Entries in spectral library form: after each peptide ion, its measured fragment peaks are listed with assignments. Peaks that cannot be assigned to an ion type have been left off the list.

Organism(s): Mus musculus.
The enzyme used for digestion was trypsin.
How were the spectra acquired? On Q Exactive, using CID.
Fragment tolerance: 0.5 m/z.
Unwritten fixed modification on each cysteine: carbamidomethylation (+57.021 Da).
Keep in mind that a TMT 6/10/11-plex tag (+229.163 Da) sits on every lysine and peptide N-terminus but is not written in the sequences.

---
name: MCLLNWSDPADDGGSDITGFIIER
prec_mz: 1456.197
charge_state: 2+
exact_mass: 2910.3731
productMz: [1662.8, 1249.7, 1663.8, 1264.7, 1250.6, 1379.7, 1265.7, 1647.8, 948.6, 1532.8, 861.5, 1380.8, 1648.7, 1047.6, 747.5, 1533.7, 1232.7, 949.6, 1644.8, 862.5, 634.4, 521.2, 1134.7, 1048.6, 1233.7, 1965.0, 1231.6, 1019.6, 1865.9, 1864.9, 1777.8, 1963.9, 606.4, 1494.7, 835.4, 1362.7, 1778.8, 748.5, 1207.8, 734.5, 1246.7, 1417.9, 1759.9, 1361.7, 1135.6, 1630.8, 1063.5]
height: [1.00, 0.89, 0.74, 0.61, 0.46, 0.32, 0.29, 0.22, 0.18, 0.16, 0.16, 0.15, 0.14, 0.11, 0.10, 0.09, 0.09, 0.08, 0.07, 0.06, 0.06, 0.06, 0.06, 0.05, 0.05, 0.05, 0.05, 0.05, 0.05, 0.05, 0.05, 0.04, 0.04, 0.03, 0.03, 0.03, 0.03, 0.03, 0.02, 0.02, 0.02, 0.02, 0.02, 0.02, 0.02, 0.02, 0.02]
annotation: ["y16+", "b8+", "y16+ iso1", "y12+", "b8+ iso1", "y13+", "y12+ iso1", "b12+", "y8+", "b11+", "b5+", "y13+ iso1", "b12+ iso1", "b6+", "b4+", "b11+ iso1", "b8-NH3+", "y8+ iso1", "y16-H2O+", "b5+ iso1", "b3+", "b2+", "b7+", "b6+ iso1", "b8-NH3+ iso1", "b16+ iso1", "b8-H2O+", "a6+", "y18+ iso1", "y18+", "y17+", "b16+", "a3+", "y14+", "y7+", "y13-NH3+", "y17+ iso1", "b4+ iso1", "y11+", "y6+", "y12-H2O+", "b10+", "y17-H2O+", "y13-H2O+", "b7+ iso1", "b12-NH3+", "y9+"]
Probability: 99%